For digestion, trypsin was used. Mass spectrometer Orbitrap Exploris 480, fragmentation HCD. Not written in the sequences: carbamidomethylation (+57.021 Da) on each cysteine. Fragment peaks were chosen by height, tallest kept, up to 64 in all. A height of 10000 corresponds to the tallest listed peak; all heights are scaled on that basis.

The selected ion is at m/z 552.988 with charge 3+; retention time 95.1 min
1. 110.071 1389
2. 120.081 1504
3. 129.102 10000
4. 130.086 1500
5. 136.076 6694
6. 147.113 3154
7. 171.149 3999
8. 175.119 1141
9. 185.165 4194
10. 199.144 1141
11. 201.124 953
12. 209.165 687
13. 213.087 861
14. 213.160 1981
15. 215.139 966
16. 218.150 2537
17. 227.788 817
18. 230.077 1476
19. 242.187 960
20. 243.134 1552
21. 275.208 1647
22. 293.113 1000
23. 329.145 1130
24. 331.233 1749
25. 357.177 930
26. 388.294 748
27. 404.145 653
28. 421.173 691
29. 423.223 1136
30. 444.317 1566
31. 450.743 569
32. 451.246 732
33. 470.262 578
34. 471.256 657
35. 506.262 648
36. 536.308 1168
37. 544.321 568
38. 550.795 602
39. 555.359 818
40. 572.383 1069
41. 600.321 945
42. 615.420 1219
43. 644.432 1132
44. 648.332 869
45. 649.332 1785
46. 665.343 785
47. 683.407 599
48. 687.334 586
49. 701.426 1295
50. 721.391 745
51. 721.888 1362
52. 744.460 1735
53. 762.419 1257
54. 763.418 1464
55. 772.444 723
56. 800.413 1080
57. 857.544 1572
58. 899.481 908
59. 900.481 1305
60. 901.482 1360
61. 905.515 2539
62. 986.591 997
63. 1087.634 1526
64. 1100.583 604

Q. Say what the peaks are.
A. 147.113 = y1, 275.208 = y2, 388.294 = y3, 615.420 = y5, 744.460 = y6, 857.544 = y7, 986.591 = y8, 1087.634 = y9, 544.321 = y9^2, 772.444 = y13^2, 242.187 = b2, 471.256 = b4, 800.413 = b7, 129.102 = y1-H2O, 130.086 = y1-NH3, 329.145 = internal NDV, 357.177 = internal LEN, 470.262 = internal LENL

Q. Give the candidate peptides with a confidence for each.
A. IKNDVTELENLIKK (0.99)

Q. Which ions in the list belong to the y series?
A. y1, y2, y3, y5, y6, y7, y8, y9 and y13.

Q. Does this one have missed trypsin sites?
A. 2 in total, after K2 and K13.